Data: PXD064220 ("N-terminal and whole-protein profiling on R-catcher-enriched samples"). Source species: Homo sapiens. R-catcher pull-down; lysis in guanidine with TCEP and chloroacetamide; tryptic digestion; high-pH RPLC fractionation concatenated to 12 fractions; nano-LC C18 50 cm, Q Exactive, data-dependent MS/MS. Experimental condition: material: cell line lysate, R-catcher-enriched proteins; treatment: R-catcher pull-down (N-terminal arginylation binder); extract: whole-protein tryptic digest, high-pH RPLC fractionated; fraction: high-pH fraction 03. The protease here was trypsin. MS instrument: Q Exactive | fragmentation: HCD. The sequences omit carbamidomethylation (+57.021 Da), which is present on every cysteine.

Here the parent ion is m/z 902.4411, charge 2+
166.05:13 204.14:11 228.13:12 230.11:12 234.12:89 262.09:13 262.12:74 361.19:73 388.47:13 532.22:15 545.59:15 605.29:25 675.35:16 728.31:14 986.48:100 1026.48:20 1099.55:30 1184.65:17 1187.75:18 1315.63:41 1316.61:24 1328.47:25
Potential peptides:
1. NFVQTDLPFHPLTQM(+15.99)	98%
Mods: oxidation on M15
Mass error: +0.8 ppm
Explained intensity: 70%
Cleavages seen: 7 of 14
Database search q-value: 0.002
Protein's organism: Homo sapiens
Neutral mass: 1802.868 Da
Specificity: one end was not made by the enzyme
Fragment annotation: 166.05 [y1]; 228.13 [int(VQ)]; 230.11 [y2-CH4SO]; 234.12 [a2]; 262.12 [b2]; 361.19 [b3]; 605.29 [y5]; 986.48 [y8]; 1099.55 [y9]; 1315.63 [y11]